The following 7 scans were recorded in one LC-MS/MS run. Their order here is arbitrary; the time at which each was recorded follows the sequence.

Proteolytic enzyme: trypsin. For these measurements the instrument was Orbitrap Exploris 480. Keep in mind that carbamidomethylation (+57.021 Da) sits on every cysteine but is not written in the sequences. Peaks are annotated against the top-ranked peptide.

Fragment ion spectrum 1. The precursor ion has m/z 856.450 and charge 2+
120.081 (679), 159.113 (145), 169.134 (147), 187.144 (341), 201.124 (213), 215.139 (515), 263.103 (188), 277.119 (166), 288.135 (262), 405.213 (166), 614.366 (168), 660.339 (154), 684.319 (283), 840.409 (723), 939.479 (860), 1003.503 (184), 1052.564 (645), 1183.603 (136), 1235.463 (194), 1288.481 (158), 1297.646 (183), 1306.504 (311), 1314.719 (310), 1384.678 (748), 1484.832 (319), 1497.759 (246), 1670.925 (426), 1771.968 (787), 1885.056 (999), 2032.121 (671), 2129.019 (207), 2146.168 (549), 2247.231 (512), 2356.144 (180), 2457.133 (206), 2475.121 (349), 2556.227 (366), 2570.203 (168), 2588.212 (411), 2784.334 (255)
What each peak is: {"187.14": "a2", "215.14": "b2", "660.34": "b6", "684.32": "y6", "840.41": "y8", "939.48": "y9", "1052.56": "y10", "1183.60": "y11", "1297.65": "y12", "1384.68": "y13", "1497.76": "y14"}
First choice: TLISNMIVGVTEGYSK - 99%
RT: 71.8 min

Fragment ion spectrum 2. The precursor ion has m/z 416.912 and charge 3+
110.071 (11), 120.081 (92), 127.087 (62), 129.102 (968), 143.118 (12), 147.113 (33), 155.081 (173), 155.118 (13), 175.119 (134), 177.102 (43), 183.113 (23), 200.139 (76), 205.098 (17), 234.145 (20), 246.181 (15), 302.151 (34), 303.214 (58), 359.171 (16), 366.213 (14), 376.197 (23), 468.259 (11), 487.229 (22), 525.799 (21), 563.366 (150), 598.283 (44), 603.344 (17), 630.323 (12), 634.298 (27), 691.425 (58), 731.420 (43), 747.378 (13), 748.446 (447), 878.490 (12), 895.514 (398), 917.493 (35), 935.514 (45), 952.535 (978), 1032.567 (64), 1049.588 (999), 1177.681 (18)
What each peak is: {"120.08": "immonium F", "127.09": "int. PG-CO", "155.08": "int. PG", "175.12": "y1", "177.10": "int. GF-CO", "183.11": "b2-NH3", "200.14": "b2", "205.10": "int. GF", "302.15": "int. PGF", "303.21": "y2", "359.17": "int. PGFG", "366.21": "y6-NH3^2", "468.26": "y8-NH3^2", "487.23": "int. PGFGQ", "563.37": "y4", "634.30": "int. PGFGQF", "691.43": "y5", "731.42": "y6-NH3", "748.45": "y6", "878.49": "y7-NH3", "895.51": "y7", "935.51": "y8-NH3", "952.54": "y8", "1032.57": "y9-NH3", "1049.59": "y9", "1177.68": "y10"}
First choice: AKPGFGQFIKR - 99%
RT: 47.5 min

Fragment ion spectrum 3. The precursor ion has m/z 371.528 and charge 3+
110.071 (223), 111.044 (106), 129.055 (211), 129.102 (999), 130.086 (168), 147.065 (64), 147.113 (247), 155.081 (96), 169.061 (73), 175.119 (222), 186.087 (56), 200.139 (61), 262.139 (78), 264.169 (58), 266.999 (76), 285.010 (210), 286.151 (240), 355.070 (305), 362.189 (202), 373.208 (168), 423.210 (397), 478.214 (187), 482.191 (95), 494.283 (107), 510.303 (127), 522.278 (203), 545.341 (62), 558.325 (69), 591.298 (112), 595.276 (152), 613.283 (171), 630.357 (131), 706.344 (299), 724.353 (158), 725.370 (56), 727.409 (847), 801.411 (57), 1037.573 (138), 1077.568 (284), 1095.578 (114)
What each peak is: {"110.07": "immonium H", "129.10": "y1-H2O", "130.09": "y1-NH3", "147.11": "y1", "262.14": "y2", "286.15": "b2", "423.21": "b3", "478.21": "y4", "494.28": "a4", "522.28": "b4", "591.30": "y5"}
First choice: ERHVIDTDK - 99%
RT: 29.4 min

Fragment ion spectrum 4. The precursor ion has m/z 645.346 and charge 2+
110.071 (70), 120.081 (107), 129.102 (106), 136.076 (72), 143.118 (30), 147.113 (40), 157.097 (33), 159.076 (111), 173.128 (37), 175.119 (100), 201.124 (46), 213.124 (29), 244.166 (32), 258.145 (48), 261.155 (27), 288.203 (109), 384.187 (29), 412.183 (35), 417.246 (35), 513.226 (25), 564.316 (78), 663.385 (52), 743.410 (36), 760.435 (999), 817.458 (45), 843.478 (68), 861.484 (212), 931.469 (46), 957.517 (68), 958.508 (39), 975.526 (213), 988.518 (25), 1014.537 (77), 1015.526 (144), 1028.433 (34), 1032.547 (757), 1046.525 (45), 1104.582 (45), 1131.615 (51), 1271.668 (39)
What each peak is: {"120.08": "immonium F", "129.10": "int. GV-CO", "157.10": "int. GV", "159.08": "b2", "175.12": "y1", "258.15": "b3", "288.20": "y2", "412.18": "b5-NH3", "417.25": "y3", "513.23": "b6-NH3", "564.32": "y4", "663.39": "y5", "743.41": "y6-NH3", "760.44": "y6", "843.48": "y7-H2O", "861.48": "y7", "957.52": "y8-H2O", "958.51": "y8-NH3", "975.53": "y8", "1014.54": "y9-H2O", "1015.53": "y9-NH3", "1032.55": "y9", "1131.62": "y10"}
First choice: TGVGNTPVFELR - 99%
RT: 59.9 min

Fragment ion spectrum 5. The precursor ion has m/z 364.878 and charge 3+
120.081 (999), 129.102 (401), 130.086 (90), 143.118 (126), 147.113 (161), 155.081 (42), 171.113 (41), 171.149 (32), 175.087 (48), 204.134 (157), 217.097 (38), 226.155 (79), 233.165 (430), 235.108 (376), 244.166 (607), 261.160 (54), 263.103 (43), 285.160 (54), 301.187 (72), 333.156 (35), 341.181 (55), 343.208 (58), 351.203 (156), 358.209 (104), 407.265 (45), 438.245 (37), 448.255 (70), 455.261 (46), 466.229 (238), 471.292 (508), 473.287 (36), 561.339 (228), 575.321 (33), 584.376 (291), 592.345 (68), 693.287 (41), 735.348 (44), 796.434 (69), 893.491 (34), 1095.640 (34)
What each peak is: {"120.08": "immonium F", "129.10": "y1-H2O", "130.09": "y1-NH3", "147.11": "y1", "204.13": "y3^2", "333.16": "int. FGQ", "407.27": "y3", "575.32": "y5-NH3", "592.35": "y5", "796.43": "y7", "893.49": "y8"}
First choice: AKPGFGQFIK - 99%
RT: 52.0 min

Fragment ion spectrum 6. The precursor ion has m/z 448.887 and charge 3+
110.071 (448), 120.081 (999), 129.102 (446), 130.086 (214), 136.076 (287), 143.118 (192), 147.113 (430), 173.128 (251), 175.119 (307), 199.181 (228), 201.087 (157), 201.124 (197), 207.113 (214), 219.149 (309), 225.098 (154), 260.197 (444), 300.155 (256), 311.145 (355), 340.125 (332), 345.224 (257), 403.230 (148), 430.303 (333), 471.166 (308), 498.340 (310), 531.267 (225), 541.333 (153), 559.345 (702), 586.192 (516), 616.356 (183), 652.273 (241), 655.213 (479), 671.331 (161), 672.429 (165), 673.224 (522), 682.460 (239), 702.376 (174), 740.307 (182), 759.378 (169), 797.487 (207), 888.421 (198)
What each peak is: {"110.07": "immonium H", "129.10": "y1-H2O", "130.09": "y1-NH3", "147.11": "y1", "173.13": "int. SL-CO", "201.09": "int. EA", "201.12": "int. SL", "225.10": "b2", "260.20": "y2", "300.16": "int. EAV", "340.13": "b3", "430.30": "y4", "471.17": "b4", "541.33": "y5-H2O", "559.35": "y5", "586.19": "b5", "655.21": "b6-H2O", "672.43": "y6", "673.22": "b6"}
First choice: HSDMDSLEAVLK - 99%
RT: 59.1 min

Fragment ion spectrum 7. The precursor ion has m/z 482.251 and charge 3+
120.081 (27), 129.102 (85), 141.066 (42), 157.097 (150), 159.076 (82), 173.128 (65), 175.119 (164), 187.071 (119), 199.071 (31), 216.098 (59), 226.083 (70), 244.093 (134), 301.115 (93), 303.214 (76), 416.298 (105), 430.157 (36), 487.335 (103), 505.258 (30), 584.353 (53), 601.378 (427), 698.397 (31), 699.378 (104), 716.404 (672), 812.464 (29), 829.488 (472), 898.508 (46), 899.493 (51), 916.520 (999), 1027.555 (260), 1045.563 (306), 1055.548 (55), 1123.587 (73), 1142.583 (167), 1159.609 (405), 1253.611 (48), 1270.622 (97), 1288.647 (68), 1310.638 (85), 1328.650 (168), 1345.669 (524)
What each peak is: {"129.10": "a2", "157.10": "b2", "159.08": "int. GE-CO", "175.12": "y1", "187.07": "int. GE", "216.10": "int. EN-CO", "226.08": "int. EN-H2O", "244.09": "int. EN", "301.12": "int. GEN", "303.21": "y2", "416.30": "y3", "430.16": "int. GENE", "487.34": "y4", "584.35": "y5-NH3", "601.38": "y5", "698.40": "y6-H2O", "699.38": "y6-NH3", "716.40": "y6", "812.46": "y7-NH3", "829.49": "y7", "898.51": "y8-H2O", "899.49": "y8-NH3", "916.52": "y8", "1027.56": "y9-H2O", "1045.56": "y9", "1142.58": "y10-NH3", "1159.61": "y10", "1253.61": "b12-NH3", "1270.62": "b12", "1288.65": "y11", "1328.65": "y12-NH3", "1345.67": "y12"}
First choice: VGENESLDNALKR - 99%
RT: 46.6 min